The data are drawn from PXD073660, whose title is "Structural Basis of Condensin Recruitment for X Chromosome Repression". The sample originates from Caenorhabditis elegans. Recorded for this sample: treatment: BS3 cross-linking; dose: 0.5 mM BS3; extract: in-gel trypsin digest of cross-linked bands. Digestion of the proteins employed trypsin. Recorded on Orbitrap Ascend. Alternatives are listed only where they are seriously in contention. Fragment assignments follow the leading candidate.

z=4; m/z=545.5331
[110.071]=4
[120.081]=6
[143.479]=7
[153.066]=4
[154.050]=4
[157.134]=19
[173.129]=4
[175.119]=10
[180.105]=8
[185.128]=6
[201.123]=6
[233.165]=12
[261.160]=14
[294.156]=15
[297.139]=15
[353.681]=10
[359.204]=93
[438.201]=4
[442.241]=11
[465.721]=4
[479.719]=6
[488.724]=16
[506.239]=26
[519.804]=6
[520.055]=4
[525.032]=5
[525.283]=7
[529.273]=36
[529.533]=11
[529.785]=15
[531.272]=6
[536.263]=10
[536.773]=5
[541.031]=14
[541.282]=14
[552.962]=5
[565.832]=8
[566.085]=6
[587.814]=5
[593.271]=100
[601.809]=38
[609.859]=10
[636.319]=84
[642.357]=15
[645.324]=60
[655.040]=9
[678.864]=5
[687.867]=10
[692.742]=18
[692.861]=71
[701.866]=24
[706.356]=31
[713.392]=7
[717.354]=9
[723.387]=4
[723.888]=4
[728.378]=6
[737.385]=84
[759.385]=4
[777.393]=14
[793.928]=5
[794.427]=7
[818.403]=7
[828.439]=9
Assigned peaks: 175.12: y1 +R, 359.20: y3 +PS, 180.11: y3++, 506.24: y4 +M(+15.99), 593.27: y5 +S, 297.14: y5++, 706.36: y6 +L, 353.68: y6++, 777.39: y7 +A, 294.16: b2 +(+57.02)-VH, 438.20: b7++, 488.72: b8++ +T, 601.81: b10++ +LL, 645.32: b11++ +S, 701.87: b12++ +L, 737.39: b13++ +A, 793.93: b14++ +L, 442.24: y4-CH4SO, 529.27: y5-CH4SO, 642.36: y6-CH4SO, 713.39: y7-CH4SO, 759.39: y7-H2O, 479.72: b8-H2O++, 536.26: b9-H2O++, 636.32: b11-H2O++, 692.86: b12-H2O++, 728.38: b13-H2O++, 828.44: b15-H2O++, 529.53: prec-CH4SO++++, 541.03: prec-H2O++++, 541.28: prec-NH3++++, 157.13: internal-LA-CO, 173.13: internal-LS-CO, 185.13: internal-LA, 201.12: internal-LS, 110.07: imm. H, 529.79: prec-CH4SO++++ M+1, 794.43: b14++ M+1
Top candidate: (+57.02)-VHINGC(+57.02)HTLLSLALSM(+15.99)PSR [40%]; VH(+57.02)INGC(+57.02)HTLLSLALSM(+15.99)PSR [35%]
Positional isomers that this scan does not fully resolve.